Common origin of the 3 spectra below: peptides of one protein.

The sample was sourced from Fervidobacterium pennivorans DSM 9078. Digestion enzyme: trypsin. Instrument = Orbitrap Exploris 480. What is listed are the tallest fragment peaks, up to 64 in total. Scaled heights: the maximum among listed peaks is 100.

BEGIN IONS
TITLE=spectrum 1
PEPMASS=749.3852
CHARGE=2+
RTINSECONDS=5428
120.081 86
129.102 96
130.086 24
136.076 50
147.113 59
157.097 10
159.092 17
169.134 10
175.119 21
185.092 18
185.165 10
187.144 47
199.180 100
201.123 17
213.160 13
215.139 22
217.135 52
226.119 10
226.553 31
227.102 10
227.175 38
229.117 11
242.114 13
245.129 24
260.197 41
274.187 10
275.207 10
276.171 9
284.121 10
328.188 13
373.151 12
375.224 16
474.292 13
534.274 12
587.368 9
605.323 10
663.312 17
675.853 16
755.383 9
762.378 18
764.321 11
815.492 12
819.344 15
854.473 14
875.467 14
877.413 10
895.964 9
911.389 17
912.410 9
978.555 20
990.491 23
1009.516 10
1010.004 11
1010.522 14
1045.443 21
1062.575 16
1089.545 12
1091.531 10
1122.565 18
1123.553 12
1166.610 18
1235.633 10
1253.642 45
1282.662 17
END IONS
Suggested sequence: FPSGMYEVIVDIK
ID confidence: 99%
Competing matches: none in contention
Fragment ions: 147.113 -> y1; 260.197 -> y2; 375.224 -> y3; 474.292 -> y4; 587.368 -> y5; 815.492 -> y7; 978.555 -> y8; 1166.610 -> y10; 1253.642 -> y11; 675.853 -> y12 2+; 245.129 -> b2; 911.389 -> b8; 1123.553 -> b10; 129.102 -> y1-H2O; 130.086 -> y1-NH3; 1235.633 -> y11-H2O; 217.135 -> a2; 242.114 -> int PSG; 328.188 -> int IVD; 373.151 -> int PSGM; 120.081 -> imm F; 136.076 -> imm Y

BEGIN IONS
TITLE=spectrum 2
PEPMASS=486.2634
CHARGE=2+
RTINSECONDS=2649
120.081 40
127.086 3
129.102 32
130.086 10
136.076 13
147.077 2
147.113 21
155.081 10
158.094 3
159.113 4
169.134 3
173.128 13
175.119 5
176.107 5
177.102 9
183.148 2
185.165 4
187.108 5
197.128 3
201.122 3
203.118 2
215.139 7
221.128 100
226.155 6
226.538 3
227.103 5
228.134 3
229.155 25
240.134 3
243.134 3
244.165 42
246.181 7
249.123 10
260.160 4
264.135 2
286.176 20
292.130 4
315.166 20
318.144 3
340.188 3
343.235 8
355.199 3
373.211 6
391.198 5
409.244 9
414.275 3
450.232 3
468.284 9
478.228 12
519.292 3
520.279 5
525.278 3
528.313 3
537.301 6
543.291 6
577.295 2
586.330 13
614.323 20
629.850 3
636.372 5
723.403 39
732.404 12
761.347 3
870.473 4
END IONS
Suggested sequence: TFSVQYVK
ID confidence: 99%
Competing matches: none in contention
Fragment ions: 147.113 -> y1; 246.181 -> y2; 409.244 -> y3; 537.301 -> y4; 636.372 -> y5; 723.403 -> y6; 870.473 -> y7; 249.123 -> b2; 129.102 -> y1-H2O; 130.086 -> y1-NH3; 229.155 -> y2-NH3; 519.292 -> y4-H2O; 520.279 -> y4-NH3; 318.144 -> b3-H2O; 221.128 -> a2; 159.113 -> int SV-CO; 187.108 -> int SV; 228.134 -> int VQ; 264.135 -> int QY-CO; 292.130 -> int QY; 315.166 -> int SVQ; 391.198 -> int VQY; 478.228 -> int SVQY; 120.081 -> imm F; 136.076 -> imm Y

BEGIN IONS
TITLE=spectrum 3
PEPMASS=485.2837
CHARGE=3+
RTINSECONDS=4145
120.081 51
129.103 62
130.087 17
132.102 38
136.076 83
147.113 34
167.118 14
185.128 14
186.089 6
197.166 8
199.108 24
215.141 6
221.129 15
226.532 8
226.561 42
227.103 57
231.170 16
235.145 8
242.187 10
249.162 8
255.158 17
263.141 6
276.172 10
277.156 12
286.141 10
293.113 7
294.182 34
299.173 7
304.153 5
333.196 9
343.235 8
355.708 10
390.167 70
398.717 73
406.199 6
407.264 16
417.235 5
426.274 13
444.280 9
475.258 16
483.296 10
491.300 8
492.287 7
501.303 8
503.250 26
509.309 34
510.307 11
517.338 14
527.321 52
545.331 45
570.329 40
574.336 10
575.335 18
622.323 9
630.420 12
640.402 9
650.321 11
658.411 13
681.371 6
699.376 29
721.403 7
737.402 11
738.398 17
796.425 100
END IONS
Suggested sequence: KLTTTLPEYLFK
ID confidence: 99%
Competing matches: none in contention
Fragment ions: 147.113 -> y1; 294.182 -> y2; 407.264 -> y3; 570.329 -> y4; 699.376 -> y5; 796.425 -> y6; 398.717 -> y6 2+; 242.187 -> b2; 343.235 -> b3; 444.280 -> b4; 545.331 -> b5; 658.411 -> b6; 129.103 -> y1-H2O; 130.087 -> y1-NH3; 276.172 -> y2-H2O; 277.156 -> y2-NH3; 426.274 -> b4-H2O; 527.321 -> b5-H2O; 640.402 -> b6-H2O; 517.338 -> a5; 630.420 -> a6; 199.108 -> int PE-CO; 215.141 -> int LT; 227.103 -> int PE; 286.141 -> int TTT-H2O; 293.113 -> int EY; 304.153 -> int TTT; 390.167 -> int PEY; 406.199 -> int EYL; 417.235 -> int LTTT; 503.250 -> int LPEY; 650.321 -> int PEYLF; 120.081 -> imm F; 136.076 -> imm Y

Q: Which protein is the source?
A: PrcB C-terminal domain-containing protein (Ferpe_1565, H9UDN9).

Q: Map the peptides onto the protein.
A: KLTTTLPEYLFK (37-48), TFSVQYVK (54-61), FPSGMYEVIVDIK (252-264).

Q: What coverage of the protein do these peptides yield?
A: Of the 276 residues in the protein, the peptides cover 33, or 12%.